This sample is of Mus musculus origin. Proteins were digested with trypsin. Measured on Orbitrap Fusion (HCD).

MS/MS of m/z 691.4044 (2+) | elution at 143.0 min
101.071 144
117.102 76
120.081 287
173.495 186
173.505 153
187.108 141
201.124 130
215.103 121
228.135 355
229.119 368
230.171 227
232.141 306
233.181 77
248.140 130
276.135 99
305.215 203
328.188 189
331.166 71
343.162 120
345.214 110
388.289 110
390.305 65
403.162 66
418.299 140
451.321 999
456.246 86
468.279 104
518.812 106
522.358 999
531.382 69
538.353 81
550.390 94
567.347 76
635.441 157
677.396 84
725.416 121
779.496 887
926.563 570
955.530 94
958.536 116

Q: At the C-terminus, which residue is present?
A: K = lysine.

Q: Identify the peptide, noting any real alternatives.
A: LDVQFSGLAK[TMTpro] 0.99

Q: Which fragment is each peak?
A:
- 101.071: Imm-Q
- 120.081: Imm-F
- 187.108: int DV-28
- 201.124: a2
- 215.103: int DV
- 228.135: int VQ
- 229.119: b2
- 248.140: int QF-28
- 276.135: int QF
- 305.215: whole tag
- 328.188: b3
- 343.162: int DVQ
- 451.321: y1
- 456.246: b4
- 518.812: y7-18^2
- 522.358: y2
- 635.441: y3
- 779.496: y5
- 926.563: y6

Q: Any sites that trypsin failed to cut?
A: No site was missed.

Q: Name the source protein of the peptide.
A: Filamin-A (Flna, Q8BTM8), residues 907 to 916.

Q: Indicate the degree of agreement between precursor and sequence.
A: The deviation from the calculated m/z of 691.4042 is +0.4 ppm.